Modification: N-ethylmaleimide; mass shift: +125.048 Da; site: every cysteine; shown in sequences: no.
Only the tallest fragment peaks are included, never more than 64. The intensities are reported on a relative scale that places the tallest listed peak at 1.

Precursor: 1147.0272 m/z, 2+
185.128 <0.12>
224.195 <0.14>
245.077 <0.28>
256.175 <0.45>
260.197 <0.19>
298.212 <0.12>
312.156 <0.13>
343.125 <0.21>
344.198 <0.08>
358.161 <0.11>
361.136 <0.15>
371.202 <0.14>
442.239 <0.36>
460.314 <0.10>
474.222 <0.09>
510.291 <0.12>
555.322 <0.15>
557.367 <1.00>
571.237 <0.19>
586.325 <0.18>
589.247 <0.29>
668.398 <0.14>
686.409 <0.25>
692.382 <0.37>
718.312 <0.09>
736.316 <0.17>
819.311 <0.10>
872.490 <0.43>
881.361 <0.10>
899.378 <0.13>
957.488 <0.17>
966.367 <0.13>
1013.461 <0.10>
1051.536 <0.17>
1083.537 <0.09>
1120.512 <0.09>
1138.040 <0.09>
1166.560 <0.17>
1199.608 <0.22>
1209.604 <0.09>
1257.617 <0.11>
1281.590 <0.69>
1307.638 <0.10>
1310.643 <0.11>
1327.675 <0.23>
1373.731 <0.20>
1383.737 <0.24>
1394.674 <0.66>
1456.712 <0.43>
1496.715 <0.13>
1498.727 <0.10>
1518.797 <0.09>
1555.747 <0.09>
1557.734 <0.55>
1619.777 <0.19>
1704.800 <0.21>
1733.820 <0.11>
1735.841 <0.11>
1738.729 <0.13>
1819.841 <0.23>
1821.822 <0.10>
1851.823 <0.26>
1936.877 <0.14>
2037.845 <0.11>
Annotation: 245.077 b2, 260.197 y2, 358.161 b3, 460.314 y4, 557.367 y5, 668.398 y6-18, 686.409 y6, 819.311 b7-18, 872.490 y7, 966.367 b8, 1199.608 y9, 1310.643 y10-17, 1327.675 y10, 1456.712 y11, 1619.777 y12, 1733.820 y13
Interpretation: EDISDNYEQCVWEPSIIK, high
Modified residues: only the fixed ones | Calculated monoisotopic mass: 2292.0256 Da | Mass error: +6.2 ppm | Bond coverage: 12 of 17 | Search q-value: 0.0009 | Organism: Drosophila melanogaster | Neutral mass: 2292.040 Da

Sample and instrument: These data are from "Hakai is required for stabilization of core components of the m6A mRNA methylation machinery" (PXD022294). Species sampled: Drosophila melanogaster. The sample: strain: S2R+; material: cells; silac mix: Hakai knockdown (heavy) vs lacZ control knockdown (light), forward. Digestion was done with trypsin. The peptide ions were fragmented by HCD; the mass spectrometer was Q Exactive Plus.